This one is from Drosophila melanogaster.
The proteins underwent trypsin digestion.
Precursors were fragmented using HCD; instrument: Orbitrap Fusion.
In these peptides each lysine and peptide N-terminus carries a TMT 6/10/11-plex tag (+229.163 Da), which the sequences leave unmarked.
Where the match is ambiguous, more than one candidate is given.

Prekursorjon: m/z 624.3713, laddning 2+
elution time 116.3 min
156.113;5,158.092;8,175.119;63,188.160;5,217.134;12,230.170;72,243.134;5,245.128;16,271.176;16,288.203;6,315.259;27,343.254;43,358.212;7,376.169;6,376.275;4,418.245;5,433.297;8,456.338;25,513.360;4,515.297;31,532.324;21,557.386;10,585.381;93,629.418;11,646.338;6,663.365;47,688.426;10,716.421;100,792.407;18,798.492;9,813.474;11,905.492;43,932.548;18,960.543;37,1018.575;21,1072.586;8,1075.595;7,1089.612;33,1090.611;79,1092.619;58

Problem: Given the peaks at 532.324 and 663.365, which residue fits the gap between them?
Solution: Gap of 131.041 observed, consistent with residue mass 131.040 for methionine (M).

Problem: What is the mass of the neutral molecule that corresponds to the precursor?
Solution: It is 1246.728 Da, since (m/z − 1.00728) × 2 gives that value.

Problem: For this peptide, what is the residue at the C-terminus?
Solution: Arginine, symbol R.

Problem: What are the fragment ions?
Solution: 158.092 (y1-17), 175.119 (y1), 217.134 (internal-PF-28), 230.170 (cleaved tag), 243.134 (internal-LE), 245.128 (internal-PF), 271.176 (y2-17), 288.203 (y2), 315.259 (a1), 343.254 (b1), 358.212 (internal-PFI), 376.169 (internal-MPF), 418.245 (y3-17), 456.338 (b2), 515.297 (y4-17), 532.324 (y4), 557.386 (a3), 585.381 (b3), 646.338 (y5-17), 663.365 (y5), 688.426 (a4), 716.421 (b4), 792.407 (y6), 813.474 (b5), 905.492 (y7), 932.548 (a6), 960.543 (b6)

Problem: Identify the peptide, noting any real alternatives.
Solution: LLEMPFIR, 0.99

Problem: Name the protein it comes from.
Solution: mitogen-activated protein kinase kinase (Mkk4, Q7KPX5), residues 381 to 388.

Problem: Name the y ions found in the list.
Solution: y1, y2, y4, y5, y6 and y7.